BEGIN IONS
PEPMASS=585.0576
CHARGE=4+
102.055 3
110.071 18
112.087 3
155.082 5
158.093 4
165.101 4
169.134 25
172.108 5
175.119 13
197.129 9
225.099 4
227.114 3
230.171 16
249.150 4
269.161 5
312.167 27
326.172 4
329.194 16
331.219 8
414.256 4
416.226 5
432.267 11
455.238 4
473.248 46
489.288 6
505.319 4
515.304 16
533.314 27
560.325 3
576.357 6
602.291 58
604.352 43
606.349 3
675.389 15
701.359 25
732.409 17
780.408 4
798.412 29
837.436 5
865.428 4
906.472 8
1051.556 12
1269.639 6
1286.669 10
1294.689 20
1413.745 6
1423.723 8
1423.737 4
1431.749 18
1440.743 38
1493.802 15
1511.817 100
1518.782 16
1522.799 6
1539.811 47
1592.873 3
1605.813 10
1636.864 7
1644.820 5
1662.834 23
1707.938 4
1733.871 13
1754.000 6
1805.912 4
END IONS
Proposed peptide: [TMT6plex]-TTTAAGSSHSRPGVPVEGSPGR
Conf.: firm, 99%
Mods: a TMT 6/10/11-plex tag on the N-terminus | Chemical formula: C94[13C]4H162N31[15N]O34 | Calculated mass: 2336.2036 Da | Precursor mass error: -1.0 ppm | Explained intensity: 91% | Bonds covered: 18 of 21 | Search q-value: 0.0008 | Protein match: Metal transporter CNNM3 (CNNM3, Q8NE01) | Position in protein: 682-703 | Precursor neutral mass: 2336.201 Da
Fragment ions: 102.055 is immonium E; 110.071 is immonium H; 112.087 is immonium R-NH3; 155.082 is internal-PG; 158.093 is y1-NH3; 165.101 is y3++; 169.134 is internal-VP-CO; 175.119 is y1; 197.129 is internal-VP; 225.099 is internal-SH; 230.171 is tag ion; 312.167 is y3-NH3; 326.172 is internal-PVE; 329.194 is y3; 331.219 is b1; 414.256 is b2-H2O; 416.226 is y4; 432.267 is b2; 455.238 is y5-H2O; 473.248 is y5; 505.319 is a3; 515.304 is b3-H2O; 533.314 is b3; 576.357 is a4; 602.291 is y6; 604.352 is b4; 675.389 is b5; 701.359 is y7; 732.409 is b6; 780.408 is y8-H2O; 798.412 is y8; 906.472 is b8; 1051.556 is y11; 1269.639 is b11-NH3; 1286.669 is b11; 1294.689 is y13; 1413.745 is y14-H2O; 1423.723 is b13-NH3; 1431.749 is y14; 1440.743 is b13; 1511.817 is a14; 1518.782 is y15; 1539.811 is b14; 1605.813 is y16; 1636.864 is b15; 1644.820 is y17-H2O; 1662.834 is y17; 1733.871 is y18

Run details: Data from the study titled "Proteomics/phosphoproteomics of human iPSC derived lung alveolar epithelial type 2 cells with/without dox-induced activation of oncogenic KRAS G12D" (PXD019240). Sample from Homo sapiens. Sample details: strain: iPSC line with NKX2-1 GFP and SFTPC tdTomato reporters; material: iPSC-derived alveolar epithelial type 2 cells; genotype: doxycycline-inducible KRAS G12D in AAVS1; extract: whole proteome; tmt mix: doxycycline vs vehicle. Proteins were proteolysed with trypsin. Source instrument: Q Exactive HF-X. Fragment m/z values are singly charged equivalents where a charge could be assigned, and as recorded otherwise.